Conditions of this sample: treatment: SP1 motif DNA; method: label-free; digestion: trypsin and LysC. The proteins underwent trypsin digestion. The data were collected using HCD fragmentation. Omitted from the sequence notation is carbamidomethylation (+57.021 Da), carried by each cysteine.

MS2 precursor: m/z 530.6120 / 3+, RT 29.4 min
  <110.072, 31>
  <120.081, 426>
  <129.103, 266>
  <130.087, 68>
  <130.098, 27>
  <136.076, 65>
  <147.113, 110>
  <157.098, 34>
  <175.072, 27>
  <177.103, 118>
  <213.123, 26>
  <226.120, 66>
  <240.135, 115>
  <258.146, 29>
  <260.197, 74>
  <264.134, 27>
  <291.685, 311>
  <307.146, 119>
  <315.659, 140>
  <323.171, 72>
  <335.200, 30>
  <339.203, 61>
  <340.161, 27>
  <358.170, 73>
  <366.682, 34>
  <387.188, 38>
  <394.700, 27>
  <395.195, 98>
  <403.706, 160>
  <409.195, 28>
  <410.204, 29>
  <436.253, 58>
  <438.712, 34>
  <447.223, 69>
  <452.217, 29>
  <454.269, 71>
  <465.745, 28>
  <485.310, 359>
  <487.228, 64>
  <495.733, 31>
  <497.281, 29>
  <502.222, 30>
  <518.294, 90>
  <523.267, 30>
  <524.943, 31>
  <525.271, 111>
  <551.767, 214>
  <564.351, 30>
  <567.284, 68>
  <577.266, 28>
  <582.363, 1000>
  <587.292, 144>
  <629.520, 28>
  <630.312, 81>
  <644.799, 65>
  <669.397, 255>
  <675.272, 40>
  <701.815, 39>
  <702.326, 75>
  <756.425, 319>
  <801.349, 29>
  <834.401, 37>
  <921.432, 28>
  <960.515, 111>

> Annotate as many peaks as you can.
| m/z | ion |
|---|---|
| 120.081 | F immonium |
| 129.103 | y(1)-H2O |
| 130.087 | y(1)-NH3 |
| 147.113 | y(1) |
| 175.072 | int. SS |
| 226.120 | int. PQ |
| 240.135 | b(2)-H2O |
| 258.146 | b(2) |
| 260.197 | y(2) |
| 291.685 | y(5)++ |
| 307.146 | b(5)-NH3++ |
| 315.659 | b(5)++ |
| 323.171 | int. PPQ |
| 335.200 | y(6)++ |
| 339.203 | int. PQI |
| 387.188 | int. EKE |
| 409.195 | b(7)-NH3++ |
| 410.204 | int. SPPQ |
| 436.253 | int. PPQI |
| 452.217 | b(8)-H2O++ |
| 485.310 | y(4) |
| 495.733 | b(9)-H2O++ |
| 582.363 | y(5) |
| 630.312 | b(5) |
| 669.397 | y(6) |
| 756.425 | y(7) |
| 834.401 | b(7) |
| 921.432 | b(8) |
| 960.515 | y(9) |

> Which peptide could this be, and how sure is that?
KEKEN(deam)GFSSPPQIK
Reliability: 0.99